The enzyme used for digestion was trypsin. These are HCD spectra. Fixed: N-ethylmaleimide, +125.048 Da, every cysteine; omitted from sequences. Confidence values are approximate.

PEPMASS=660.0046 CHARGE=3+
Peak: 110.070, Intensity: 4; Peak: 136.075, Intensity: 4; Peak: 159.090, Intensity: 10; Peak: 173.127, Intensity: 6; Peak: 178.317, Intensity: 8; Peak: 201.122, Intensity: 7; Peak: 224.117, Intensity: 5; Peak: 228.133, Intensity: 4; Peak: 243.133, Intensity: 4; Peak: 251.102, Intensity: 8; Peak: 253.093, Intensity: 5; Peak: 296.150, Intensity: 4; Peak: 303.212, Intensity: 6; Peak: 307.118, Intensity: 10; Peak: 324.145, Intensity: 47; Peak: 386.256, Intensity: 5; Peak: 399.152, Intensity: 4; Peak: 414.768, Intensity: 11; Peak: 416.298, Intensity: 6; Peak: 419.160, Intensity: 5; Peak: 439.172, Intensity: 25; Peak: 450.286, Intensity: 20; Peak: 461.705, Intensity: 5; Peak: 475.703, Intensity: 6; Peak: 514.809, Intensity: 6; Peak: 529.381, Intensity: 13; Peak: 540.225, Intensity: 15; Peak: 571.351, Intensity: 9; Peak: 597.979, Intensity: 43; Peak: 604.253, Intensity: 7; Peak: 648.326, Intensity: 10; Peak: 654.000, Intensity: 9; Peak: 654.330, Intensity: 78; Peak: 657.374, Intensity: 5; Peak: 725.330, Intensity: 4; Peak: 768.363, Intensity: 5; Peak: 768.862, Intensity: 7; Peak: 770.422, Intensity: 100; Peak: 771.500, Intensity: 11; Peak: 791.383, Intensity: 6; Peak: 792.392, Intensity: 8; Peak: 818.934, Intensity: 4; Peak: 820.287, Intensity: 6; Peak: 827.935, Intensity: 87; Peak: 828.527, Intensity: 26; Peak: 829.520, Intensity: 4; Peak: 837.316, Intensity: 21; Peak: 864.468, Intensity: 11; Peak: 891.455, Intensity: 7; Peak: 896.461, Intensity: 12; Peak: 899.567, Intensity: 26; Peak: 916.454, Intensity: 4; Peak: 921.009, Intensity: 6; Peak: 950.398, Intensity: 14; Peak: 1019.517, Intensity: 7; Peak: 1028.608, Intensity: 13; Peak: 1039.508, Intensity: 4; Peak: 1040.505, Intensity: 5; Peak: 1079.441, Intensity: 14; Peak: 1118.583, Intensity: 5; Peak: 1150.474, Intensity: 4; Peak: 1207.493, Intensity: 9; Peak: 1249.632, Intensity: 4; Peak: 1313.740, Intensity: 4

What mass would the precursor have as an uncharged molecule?
M = (m/z − 1.00728) × 3 = 1976.992 Da.

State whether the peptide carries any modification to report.
No, nothing to report.

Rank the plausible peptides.
WHDPEGDLEAGLELLRK (99%)

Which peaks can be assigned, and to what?
770.422  y14 2+
827.935  y15 2+
654.330  prec-NH3 3+
324.145  b2
597.979  y16 3+
828.527  y7
899.567  y8
439.172  b3
837.316  b7
450.286  y8 2+
540.225  b9 2+
950.398  b8
1079.441  b9
1028.608  y9
529.381  y4
896.461  y16 2+
771.500  y6
414.768  y7 2+
159.090  immonium W
654.000  prec-H2O 3+
1207.493  b11
571.351  y10 2+
604.253  b11 2+
514.809  y9 2+
416.298  y3
475.703  b8 2+
303.212  y2
386.256  y6 2+
419.160  b7 2+
657.374  y12 2+
253.093  internal-HD
296.150  a2
818.934  y15-H2O 2+
1150.474  b10
1313.740  y12
110.070  immonium H
243.133  internal-LE
916.454  b16 2+
399.152  internal-DPEG